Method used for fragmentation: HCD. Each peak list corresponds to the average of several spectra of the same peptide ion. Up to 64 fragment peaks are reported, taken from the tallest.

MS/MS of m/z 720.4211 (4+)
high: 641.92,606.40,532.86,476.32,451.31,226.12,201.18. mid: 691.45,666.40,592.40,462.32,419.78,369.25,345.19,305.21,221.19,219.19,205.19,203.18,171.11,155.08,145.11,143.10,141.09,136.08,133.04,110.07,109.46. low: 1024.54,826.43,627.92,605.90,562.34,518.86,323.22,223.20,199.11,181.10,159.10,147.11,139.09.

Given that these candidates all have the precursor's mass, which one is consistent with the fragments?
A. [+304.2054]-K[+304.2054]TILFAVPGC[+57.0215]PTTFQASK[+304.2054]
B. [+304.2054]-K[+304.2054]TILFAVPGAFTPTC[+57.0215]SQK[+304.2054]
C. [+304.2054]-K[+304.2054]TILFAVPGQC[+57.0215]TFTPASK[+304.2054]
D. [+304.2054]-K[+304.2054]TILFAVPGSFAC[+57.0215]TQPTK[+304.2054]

Option B. Matched b and y ions per candidate: 9 for A, 11 for B, 9 for C and 8 for D.

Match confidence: 99%
Fragment ions:
- 451.31: y1
- 666.40: y3
- 826.43: y4
- 1024.54: y6
- 369.25: b1^2
- 419.78: b2^2
- 476.32: b3^2
- 532.86: b4^2
- 606.40: b5^2
- 641.92: b6^2
- 691.45: b7^2
- 562.34: y2-NH3
- 155.08: internal-PG
- 171.11: internal-AV
- 181.10: internal-TP-H2O
- 199.11: internal-TP
- 226.12: internal-PGA
- 133.04: immonium C(cam)
- 305.21: cleaved tag